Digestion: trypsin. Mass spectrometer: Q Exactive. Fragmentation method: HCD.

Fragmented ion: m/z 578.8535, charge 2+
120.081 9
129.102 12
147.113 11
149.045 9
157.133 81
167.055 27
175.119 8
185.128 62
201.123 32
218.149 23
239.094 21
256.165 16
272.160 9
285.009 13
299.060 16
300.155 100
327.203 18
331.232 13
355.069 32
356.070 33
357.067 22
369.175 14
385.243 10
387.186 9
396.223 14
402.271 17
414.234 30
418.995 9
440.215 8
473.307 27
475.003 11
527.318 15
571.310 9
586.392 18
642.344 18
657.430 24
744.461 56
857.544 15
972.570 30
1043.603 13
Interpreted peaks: [(129.102, "y1-H2O"), (147.113, "y1"), (157.133, "a2"), (185.128, "b2"), (201.123, "y2-NH3"), (218.149, "y2"), (256.165, "internal AIA"), (272.160, "a3"), (300.155, "b3"), (327.203, "internal AIAA"), (331.232, "y3"), (385.243, "y4-NH3"), (387.186, "internal ADLS"), (402.271, "y4"), (473.307, "y5"), (571.310, "b6"), (586.392, "y6"), (657.430, "y7"), (744.461, "y8"), (857.544, "y9"), (972.570, "y10"), (1043.603, "y11")]
Rank 1: LADLSAIAAIAK (confidence 99%)
PTMs: none
Chemical formula: C52H93N13O16
Theoretical neutral mass: 1155.6863 Da
Precursor mass error: +5.3 ppm
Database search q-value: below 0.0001
Observed mass: 1155.692 Da